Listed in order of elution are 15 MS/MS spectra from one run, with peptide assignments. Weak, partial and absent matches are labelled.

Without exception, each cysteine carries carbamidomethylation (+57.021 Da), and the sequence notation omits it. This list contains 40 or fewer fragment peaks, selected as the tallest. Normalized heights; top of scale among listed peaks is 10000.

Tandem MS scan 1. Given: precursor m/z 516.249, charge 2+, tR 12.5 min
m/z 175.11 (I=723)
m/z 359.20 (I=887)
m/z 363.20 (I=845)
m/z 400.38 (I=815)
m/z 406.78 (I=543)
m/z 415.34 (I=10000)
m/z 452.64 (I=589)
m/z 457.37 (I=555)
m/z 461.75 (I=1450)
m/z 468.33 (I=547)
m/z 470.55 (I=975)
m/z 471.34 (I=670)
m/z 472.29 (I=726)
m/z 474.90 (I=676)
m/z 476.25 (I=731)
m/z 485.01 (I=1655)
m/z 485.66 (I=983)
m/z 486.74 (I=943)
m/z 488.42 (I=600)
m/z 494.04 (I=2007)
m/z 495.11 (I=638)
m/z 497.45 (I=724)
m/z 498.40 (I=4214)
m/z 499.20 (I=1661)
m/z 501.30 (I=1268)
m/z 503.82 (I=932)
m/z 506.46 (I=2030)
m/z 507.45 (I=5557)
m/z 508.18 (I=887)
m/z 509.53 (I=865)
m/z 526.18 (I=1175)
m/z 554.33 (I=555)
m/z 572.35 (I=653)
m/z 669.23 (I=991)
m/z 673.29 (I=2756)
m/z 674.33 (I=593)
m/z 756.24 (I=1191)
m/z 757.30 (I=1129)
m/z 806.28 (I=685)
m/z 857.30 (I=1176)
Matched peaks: 363.20 y3; 526.18 y4; 673.29 y5; 415.34 y6++; 359.20 b3; 669.23 b5; 756.24 b6; 857.30 b7; 507.45 precursor-H2O++; 674.33 y5 M+1
Shortlist:
1. SDRFYSTR	99%
Measured neutral mass: 1030.483 Da

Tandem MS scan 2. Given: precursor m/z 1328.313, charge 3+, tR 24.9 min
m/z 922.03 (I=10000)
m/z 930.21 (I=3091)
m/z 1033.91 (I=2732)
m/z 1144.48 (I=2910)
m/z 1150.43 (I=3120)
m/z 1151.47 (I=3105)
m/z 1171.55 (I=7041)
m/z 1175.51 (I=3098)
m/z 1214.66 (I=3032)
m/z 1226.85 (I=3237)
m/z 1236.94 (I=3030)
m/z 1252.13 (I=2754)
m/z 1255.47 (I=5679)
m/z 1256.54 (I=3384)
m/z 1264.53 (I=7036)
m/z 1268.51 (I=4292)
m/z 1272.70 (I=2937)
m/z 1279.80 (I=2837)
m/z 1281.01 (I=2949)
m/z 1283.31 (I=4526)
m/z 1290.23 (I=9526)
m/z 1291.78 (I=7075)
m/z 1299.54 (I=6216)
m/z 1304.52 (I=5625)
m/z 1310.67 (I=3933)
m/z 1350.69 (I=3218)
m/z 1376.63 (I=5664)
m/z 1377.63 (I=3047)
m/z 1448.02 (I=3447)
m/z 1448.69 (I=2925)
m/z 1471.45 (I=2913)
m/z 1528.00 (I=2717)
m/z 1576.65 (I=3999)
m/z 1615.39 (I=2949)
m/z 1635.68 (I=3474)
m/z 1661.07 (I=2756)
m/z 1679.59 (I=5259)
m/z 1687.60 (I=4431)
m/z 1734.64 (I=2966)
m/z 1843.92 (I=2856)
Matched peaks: 1376.63 y13; 1576.65 y15; 1171.55 y22++; 1264.53 y24++; 1615.39 y31++; 1679.59 y33++; 922.03 b19++; 1268.51 b25++; 1304.52 b26++; 1033.91 y19-H2O++ or y19-NH3++; 1279.80 b38+++ or y12; 1528.00 b30++ or y29-NH3++; 1734.64 b34++ or y34-H2O++; 1377.63 y13 M+1
Shortlist:
1. GYGYGQGAGTLSTDKGESLGIKHEEAPGHRPTTNPNASK	90%
Measured neutral mass: 3981.917 Da

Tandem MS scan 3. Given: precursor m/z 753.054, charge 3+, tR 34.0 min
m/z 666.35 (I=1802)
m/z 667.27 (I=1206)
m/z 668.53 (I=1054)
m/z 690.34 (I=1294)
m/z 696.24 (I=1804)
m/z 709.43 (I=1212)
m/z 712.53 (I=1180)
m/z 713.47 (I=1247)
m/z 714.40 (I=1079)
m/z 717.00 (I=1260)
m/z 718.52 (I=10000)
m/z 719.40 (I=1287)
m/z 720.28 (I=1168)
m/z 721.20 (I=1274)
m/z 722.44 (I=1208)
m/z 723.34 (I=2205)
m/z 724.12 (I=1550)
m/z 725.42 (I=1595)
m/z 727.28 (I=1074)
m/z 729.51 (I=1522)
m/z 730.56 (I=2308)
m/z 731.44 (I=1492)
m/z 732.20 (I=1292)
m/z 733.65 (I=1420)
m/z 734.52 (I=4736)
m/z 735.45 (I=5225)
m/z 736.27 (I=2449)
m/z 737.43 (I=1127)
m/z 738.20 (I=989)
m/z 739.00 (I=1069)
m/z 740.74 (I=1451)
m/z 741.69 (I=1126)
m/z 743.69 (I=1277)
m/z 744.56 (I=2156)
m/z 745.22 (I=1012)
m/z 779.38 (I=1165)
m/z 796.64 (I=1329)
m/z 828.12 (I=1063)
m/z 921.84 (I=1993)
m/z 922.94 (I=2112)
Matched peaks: 666.35 y5; 779.38 y6
Shortlist:
1. TANKDHLVNAYNHLFESKR	90%
Measured neutral mass: 2256.140 Da

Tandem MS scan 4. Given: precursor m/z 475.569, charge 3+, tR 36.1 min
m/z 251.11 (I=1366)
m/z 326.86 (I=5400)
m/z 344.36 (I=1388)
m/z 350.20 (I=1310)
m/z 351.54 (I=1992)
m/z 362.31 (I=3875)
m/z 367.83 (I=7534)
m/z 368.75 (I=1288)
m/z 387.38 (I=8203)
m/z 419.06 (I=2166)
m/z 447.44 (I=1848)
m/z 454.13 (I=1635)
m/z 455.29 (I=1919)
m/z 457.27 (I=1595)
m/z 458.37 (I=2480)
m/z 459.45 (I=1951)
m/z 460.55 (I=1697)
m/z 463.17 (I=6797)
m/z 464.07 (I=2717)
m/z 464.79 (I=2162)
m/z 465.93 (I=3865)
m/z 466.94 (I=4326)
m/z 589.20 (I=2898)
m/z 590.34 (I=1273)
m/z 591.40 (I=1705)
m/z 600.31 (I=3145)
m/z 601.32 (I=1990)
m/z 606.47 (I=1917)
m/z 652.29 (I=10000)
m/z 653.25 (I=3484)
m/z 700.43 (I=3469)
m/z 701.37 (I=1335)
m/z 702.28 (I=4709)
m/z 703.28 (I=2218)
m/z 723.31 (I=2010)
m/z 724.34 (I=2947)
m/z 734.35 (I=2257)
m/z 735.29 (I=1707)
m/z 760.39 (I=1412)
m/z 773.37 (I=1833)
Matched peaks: 652.29 y6; 326.86 y6++; 723.31 y7; 362.31 y7++; 589.20 b5; 702.28 b6; 351.54 b6++; 773.37 b7; 387.38 b7++; 590.34 b5 M+1; 653.25 y6 M+1; 703.28 b6 M+1
Shortlist:
1. MTQPMIAPYSASK	90%
Measured neutral mass: 1423.685 Da

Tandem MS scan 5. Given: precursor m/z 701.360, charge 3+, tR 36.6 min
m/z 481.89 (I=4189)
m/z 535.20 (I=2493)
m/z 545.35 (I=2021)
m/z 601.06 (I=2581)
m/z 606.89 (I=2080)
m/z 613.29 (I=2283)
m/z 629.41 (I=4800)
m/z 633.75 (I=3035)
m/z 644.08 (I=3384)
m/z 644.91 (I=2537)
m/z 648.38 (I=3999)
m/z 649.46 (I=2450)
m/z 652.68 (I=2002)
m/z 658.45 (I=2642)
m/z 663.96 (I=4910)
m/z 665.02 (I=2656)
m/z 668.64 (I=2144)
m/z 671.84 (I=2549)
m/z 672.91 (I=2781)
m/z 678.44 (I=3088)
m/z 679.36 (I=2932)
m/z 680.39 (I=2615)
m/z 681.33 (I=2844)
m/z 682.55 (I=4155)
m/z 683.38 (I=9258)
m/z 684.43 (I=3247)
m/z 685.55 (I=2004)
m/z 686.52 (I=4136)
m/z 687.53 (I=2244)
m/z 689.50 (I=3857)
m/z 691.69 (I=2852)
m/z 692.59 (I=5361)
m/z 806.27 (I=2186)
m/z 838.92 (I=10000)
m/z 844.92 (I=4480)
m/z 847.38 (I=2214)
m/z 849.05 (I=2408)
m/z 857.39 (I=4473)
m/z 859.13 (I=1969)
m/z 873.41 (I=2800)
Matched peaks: 535.20 y5; 648.38 y6; 849.05 b15++
Shortlist:
1. VSLRAPQEFTTSHLESGSR	60%
Measured neutral mass: 2101.058 Da

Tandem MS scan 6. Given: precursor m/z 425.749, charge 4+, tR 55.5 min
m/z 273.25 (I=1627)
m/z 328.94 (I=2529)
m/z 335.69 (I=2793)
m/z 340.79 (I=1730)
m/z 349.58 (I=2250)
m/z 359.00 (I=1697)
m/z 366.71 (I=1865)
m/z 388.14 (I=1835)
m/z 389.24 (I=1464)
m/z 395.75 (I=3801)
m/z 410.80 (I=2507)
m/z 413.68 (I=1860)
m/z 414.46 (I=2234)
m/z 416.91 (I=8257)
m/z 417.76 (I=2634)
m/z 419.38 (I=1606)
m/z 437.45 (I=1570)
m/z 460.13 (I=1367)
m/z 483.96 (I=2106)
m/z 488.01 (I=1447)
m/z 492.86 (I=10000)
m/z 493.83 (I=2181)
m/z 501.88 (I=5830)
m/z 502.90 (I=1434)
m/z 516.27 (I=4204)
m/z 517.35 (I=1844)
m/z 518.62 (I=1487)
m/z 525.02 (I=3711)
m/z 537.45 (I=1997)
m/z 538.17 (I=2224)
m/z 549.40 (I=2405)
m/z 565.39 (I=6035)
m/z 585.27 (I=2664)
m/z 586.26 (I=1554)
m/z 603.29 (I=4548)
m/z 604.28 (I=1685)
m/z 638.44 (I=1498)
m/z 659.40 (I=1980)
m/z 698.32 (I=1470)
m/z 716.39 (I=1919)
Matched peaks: 388.14 y3; 516.27 y4; 603.29 y5; 716.39 y6; 501.88 y9++; 659.40 y12++; 585.27 b5; 492.86 b9++; 549.40 b10++ or y10-H2O++; 698.32 b6 or y6-H2O; 517.35 y4 M+1; 604.28 y5 M+1
Shortlist:
1. IRIDSLSAQLSQLQK	99%
Measured neutral mass: 1698.967 Da

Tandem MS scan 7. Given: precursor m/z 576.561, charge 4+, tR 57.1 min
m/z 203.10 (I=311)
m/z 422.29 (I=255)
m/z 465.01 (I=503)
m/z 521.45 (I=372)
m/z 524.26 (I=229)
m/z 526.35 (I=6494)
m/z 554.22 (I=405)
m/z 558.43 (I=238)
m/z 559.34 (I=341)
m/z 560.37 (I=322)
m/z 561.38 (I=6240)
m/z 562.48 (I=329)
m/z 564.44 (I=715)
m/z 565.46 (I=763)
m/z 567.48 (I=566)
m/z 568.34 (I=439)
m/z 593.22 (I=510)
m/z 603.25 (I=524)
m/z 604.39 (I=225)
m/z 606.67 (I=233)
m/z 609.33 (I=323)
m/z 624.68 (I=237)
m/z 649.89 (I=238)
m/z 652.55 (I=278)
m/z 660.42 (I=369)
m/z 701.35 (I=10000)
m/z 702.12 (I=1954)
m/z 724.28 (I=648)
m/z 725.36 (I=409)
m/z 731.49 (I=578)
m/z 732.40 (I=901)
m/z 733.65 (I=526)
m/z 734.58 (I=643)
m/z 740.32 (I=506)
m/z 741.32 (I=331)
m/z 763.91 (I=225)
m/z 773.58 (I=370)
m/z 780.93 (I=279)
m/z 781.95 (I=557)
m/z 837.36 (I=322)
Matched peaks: 567.48 y10++; 561.38 b4; 724.28 b5; 562.48 b4 M+1
Shortlist:
1. YIQRYLVYAILWSLSGDSR	90%
Measured neutral mass: 2302.215 Da

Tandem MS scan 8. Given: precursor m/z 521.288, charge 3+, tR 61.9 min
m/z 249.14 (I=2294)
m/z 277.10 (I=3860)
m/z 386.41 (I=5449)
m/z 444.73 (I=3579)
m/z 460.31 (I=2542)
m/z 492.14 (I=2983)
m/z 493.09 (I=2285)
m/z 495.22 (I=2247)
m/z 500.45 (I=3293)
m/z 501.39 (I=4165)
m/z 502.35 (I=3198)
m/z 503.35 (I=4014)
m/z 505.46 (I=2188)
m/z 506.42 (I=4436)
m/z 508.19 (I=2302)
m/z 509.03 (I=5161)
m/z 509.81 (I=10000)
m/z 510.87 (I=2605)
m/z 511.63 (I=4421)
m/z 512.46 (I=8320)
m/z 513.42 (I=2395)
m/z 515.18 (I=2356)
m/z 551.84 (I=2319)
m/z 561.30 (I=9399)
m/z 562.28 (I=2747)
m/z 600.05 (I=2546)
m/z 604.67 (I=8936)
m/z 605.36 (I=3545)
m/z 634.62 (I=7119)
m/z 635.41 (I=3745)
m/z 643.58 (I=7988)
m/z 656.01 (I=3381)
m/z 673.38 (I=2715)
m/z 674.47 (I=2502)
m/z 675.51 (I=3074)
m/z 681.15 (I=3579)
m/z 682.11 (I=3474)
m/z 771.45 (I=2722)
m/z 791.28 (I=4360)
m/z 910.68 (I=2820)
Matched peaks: 460.31 y4; 561.30 y5; 771.45 y7; 386.41 y7++; 643.58 y12++; 277.10 b2; 791.28 b7; 444.73 b8++; 551.84 b10++; 249.14 a2
Shortlist:
1. IYIGDDNPLTLTVK	90%
Measured neutral mass: 1560.842 Da

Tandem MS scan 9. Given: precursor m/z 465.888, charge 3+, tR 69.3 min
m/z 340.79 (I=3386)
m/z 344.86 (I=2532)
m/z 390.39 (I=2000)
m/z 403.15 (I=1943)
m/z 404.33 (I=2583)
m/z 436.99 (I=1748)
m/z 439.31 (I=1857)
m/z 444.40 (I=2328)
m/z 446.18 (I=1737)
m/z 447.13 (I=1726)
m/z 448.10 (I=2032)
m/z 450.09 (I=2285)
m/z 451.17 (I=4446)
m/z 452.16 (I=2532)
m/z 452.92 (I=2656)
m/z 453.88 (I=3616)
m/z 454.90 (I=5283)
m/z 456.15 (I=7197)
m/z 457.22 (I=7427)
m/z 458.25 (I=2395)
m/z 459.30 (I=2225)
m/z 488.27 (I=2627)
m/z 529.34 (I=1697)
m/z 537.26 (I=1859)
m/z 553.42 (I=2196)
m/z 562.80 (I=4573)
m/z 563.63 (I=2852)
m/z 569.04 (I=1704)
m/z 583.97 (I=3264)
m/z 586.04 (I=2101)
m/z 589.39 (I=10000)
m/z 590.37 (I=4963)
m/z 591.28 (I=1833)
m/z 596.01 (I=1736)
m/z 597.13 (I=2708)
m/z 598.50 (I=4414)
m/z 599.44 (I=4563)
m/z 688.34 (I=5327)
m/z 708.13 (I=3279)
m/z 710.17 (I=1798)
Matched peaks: 710.17 y6; 404.33 y7++; 454.90 y8++; 488.27 b5; 589.39 b6
Shortlist:
1. ESLASTPPGEDHR	90%
Measured neutral mass: 1394.642 Da

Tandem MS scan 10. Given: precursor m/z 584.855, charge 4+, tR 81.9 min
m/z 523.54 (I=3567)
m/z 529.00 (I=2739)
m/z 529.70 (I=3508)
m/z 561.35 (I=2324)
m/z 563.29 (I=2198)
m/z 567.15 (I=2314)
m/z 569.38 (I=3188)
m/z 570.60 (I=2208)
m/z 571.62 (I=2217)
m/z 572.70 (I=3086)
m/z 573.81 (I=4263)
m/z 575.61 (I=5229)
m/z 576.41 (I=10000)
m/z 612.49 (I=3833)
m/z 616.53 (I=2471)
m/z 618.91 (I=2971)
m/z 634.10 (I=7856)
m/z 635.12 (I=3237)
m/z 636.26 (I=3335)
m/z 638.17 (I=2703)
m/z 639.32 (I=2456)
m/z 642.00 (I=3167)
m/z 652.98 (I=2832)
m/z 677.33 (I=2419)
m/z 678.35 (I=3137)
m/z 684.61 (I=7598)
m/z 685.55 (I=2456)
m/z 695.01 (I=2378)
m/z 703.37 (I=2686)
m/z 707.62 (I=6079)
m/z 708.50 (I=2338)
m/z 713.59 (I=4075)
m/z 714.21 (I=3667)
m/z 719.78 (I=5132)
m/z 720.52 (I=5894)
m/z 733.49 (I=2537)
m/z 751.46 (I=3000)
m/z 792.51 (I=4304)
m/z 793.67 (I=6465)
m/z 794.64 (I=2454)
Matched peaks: 529.00 y9++; 634.10 y11++; 684.61 y12++; 793.67 y14++; 751.46 b8; 563.29 b6-H2O; 733.49 b8-H2O
Shortlist:
1. VVTIAPGLFATPLLTTLPEKVR	90%
Measured neutral mass: 2335.391 Da

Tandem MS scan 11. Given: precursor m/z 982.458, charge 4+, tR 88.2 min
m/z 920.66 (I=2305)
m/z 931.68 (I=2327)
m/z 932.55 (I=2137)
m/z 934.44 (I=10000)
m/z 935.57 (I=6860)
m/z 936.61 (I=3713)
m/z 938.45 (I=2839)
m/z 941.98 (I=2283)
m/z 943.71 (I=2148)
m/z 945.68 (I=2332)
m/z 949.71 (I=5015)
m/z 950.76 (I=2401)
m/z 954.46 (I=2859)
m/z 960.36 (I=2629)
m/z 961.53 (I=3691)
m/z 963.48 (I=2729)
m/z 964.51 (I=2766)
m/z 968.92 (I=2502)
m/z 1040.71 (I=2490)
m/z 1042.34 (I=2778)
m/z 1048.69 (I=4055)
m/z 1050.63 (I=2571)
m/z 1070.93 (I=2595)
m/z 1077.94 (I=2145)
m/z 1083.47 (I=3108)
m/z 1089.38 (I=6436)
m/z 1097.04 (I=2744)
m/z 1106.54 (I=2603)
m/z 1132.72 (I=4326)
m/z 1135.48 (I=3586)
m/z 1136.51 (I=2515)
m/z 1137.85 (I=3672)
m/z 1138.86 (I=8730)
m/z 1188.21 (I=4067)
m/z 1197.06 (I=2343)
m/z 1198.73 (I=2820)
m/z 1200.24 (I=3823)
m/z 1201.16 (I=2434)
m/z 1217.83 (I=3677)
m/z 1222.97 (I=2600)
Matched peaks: 934.44 y8; 1048.69 y9; 1135.48 y10; 1050.63 b19++; 1188.21 b21++; 935.57 y8 M+1; 1136.51 y10 M+1
Shortlist:
1. EISSVFPDQFIHLGGDEVEFQCWASNPNIQGFMK	60%
Measured neutral mass: 3925.803 Da

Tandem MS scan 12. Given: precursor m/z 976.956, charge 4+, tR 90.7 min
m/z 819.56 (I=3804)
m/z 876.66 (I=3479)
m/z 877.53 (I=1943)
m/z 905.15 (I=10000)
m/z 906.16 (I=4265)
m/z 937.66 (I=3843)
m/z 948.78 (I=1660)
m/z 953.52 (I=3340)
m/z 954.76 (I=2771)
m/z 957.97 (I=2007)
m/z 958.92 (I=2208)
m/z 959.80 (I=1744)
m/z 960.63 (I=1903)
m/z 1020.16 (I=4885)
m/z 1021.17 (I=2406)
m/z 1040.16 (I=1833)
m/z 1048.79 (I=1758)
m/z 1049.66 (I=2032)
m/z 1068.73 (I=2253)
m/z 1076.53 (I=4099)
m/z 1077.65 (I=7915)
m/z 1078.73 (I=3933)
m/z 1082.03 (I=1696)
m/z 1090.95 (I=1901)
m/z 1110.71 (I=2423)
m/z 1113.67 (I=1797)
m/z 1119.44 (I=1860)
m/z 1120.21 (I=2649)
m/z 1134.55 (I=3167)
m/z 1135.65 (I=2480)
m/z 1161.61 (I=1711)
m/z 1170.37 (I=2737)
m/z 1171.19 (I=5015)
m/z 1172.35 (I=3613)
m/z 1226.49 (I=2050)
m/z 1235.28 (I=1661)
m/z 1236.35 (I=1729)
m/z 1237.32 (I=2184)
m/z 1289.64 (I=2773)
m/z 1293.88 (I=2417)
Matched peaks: 819.56 y13++; 905.15 y15++; 1020.16 y17++; 1235.28 y20++; 1110.71 y28+++; 1289.64 b12; 1040.16 b18-H2O++; 876.66 b15++ or y14++; 1048.79 y26+++ or b18++; 1077.65 y18++ or b19++; 1134.55 b20++ or y29+++
Shortlist:
1. DLYLASVFHATAFEWDTEGNPFDQDIYGREELR	90%
Measured neutral mass: 3903.795 Da

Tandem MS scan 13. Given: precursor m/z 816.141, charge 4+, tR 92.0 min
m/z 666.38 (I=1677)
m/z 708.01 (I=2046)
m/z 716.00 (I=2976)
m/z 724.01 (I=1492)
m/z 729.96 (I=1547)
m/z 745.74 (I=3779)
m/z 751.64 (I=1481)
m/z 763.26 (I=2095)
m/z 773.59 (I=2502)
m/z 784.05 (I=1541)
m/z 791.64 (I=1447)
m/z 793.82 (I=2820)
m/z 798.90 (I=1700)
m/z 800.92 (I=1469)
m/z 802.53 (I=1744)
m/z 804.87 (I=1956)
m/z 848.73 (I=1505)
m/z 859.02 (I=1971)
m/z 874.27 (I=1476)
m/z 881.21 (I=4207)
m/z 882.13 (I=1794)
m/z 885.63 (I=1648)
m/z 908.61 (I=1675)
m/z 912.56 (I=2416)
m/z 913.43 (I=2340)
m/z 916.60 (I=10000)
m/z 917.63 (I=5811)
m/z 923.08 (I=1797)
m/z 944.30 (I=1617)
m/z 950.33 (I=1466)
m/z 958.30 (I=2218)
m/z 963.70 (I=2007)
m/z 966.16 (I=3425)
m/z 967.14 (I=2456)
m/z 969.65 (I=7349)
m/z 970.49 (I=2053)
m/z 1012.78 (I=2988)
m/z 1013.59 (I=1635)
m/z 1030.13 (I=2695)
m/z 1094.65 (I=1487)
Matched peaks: 881.21 y15++; 916.60 y16++; 966.16 y17++; 1030.13 y18++; 751.64 b14++; 859.02 b16++
Shortlist:
1. LIFGVDDESVQQVAQSMGTVVMEYKDNMK	90%
Measured neutral mass: 3260.535 Da

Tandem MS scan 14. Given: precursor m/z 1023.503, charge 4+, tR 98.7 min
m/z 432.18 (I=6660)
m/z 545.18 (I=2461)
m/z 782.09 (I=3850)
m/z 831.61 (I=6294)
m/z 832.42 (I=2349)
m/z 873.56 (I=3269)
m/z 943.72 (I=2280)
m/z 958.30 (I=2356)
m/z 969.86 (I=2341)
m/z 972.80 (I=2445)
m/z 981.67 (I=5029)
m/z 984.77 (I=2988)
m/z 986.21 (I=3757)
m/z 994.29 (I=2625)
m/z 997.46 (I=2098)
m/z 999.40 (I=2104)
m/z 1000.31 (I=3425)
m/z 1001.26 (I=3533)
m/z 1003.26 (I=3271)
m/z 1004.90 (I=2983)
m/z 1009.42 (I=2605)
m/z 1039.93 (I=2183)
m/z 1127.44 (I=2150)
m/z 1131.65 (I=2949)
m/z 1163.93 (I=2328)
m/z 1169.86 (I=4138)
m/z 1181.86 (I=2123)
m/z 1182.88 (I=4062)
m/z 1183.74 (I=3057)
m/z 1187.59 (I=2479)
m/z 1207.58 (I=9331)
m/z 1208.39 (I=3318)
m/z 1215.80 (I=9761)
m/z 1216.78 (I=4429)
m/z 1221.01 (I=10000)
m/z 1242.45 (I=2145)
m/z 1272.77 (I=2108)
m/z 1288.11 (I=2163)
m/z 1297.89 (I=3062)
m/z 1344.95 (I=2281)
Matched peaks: 432.18 y3; 545.18 y4; 1215.80 y22++; 1001.26 b8; 782.09 b13++; 831.61 b14++; 1181.86 b21++; 1288.11 b23++; 1344.95 b24++
Shortlist:
1. HIYIYVPDPDMAFVPLGMTDSLVIVEEDDSAIIPCR	60%
Measured neutral mass: 4089.983 Da

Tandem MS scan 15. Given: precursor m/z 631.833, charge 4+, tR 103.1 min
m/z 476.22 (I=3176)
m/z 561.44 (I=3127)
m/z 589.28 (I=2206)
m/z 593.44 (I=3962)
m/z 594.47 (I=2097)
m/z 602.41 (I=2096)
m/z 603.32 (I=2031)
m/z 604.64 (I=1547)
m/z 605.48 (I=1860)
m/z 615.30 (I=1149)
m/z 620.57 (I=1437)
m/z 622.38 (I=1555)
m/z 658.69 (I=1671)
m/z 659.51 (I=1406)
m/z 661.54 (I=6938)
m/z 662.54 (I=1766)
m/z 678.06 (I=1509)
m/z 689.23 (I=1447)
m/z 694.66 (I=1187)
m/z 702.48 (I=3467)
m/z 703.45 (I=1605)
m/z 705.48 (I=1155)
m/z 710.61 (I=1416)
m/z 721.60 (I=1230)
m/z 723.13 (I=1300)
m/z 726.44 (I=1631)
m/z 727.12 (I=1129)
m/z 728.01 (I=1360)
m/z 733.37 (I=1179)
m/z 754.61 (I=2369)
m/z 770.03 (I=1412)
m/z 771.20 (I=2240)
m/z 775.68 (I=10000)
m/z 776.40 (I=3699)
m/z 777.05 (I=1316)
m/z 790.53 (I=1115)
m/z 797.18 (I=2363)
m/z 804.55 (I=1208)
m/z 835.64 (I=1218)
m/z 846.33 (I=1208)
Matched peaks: 476.22 y4; 589.28 y5; 661.54 y12++; 754.61 y14++; 776.40 b7; 602.41 b11++; 702.48 b13++; 804.55 b15++; 593.44 b11-H2O++; 561.44 b5 or y10++
Shortlist:
1. YGVQLSQIQSVISGFEAQLSDVR	90%
Measured neutral mass: 2523.303 Da

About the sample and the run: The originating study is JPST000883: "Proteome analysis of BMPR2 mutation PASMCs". Species sampled: Mus musculus. Recorded for this sample: material: pulmonary artery smooth muscle cells; treatment: hypoxia. The peptides result from digestion with trypsin. Instrument used: Orbitrap Fusion ETD. Fragments were measured at unit resolution, so match them within 0.5 m/z.